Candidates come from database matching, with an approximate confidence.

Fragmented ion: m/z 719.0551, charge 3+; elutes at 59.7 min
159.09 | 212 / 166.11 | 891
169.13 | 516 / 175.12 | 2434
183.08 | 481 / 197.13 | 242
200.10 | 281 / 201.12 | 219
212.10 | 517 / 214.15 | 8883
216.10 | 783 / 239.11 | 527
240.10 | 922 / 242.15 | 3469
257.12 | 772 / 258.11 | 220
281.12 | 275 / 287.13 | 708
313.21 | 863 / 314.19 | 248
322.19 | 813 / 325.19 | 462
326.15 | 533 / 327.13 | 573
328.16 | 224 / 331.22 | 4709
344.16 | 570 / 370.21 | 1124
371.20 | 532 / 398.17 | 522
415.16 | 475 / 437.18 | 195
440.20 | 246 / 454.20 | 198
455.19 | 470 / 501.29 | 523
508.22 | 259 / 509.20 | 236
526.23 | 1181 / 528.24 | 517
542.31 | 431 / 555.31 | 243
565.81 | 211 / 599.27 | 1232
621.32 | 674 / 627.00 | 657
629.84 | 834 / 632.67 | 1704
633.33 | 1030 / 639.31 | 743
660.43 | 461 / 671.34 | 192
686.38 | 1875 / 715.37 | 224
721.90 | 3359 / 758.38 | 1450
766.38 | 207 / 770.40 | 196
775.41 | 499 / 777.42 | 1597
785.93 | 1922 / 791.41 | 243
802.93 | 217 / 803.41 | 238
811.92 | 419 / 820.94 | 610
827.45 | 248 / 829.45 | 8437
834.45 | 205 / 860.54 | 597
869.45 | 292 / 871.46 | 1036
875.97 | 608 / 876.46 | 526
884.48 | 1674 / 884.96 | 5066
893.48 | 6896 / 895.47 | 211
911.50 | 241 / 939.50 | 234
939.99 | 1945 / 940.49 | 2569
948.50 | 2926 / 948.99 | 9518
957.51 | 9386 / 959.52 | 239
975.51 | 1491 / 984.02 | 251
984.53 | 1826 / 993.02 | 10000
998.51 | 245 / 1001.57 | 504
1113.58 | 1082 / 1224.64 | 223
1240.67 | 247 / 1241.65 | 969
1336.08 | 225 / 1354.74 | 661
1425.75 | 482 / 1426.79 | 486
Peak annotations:
* 175.12 = y(1)
* 331.22 = y(2)
* 166.11 = y(2)++
* 775.41 = y(6)
* 1001.57 = y(8)
* 501.29 = y(8)++
* 565.81 = y(9)++
* 629.84 = y(10)++
* 686.38 = y(11)++
* 721.90 = y(12)++
* 785.93 = y(13)++
* 829.45 = y(14)++
* 893.48 = y(15)++
* 957.51 = y(16)++
* 993.02 = y(17)++
* 242.15 = b(2)
* 370.21 = b(3)
* 314.19 = y(2)-NH3
* 671.34 = y(5)-NH3
* 758.38 = y(6)-NH3
* 871.46 = y(7)-NH3
* 1113.58 = y(9)-NH3
* 1240.67 = y(10)-H2O
* 1241.65 = y(10)-NH3
* 621.32 = y(10)-NH3++
* 1354.74 = y(11)-NH3
* 777.42 = y(13)-NH3++
* 884.48 = y(15)-H2O++
* 884.96 = y(15)-NH3++
* 948.50 = y(16)-H2O++
* 948.99 = y(16)-NH3++
* 984.02 = y(17)-H2O++
* 766.38 = b(7)-H2O
* 214.15 = a(2)
* 200.10 = internal-AQ
* 201.12 = internal-IS
* 216.10 = internal-QS
* 240.10 = internal-QE-H2O
* 257.12 = internal-QQ
* 258.11 = internal-QE
* 287.13 = internal-SQA
* 326.15 = internal-QQS-H2O
* 328.16 = internal-AQQ
* 344.16 = internal-QQS
Best candidate: (+57.02)-LAQQSQALQELISELDRR (prob. 0.80) or something unlisted (prob. 0.20)
Neutral mass: 2154.143 Da

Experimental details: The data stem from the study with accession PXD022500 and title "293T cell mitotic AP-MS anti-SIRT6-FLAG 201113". Origin (species): Homo sapiens. Experimental condition: strain: HEK293T; material: cells; treatment: paclitaxel (mitotic arrest); time: mitosis; medium: DMEM with 10% fetal bovine serum; extract: anti-FLAG immunoprecipitation, in-gel digest. Proteins were proteolysed with trypsin. Fragmentation was carried out by HCD, with Q Exactive HF as the instrument.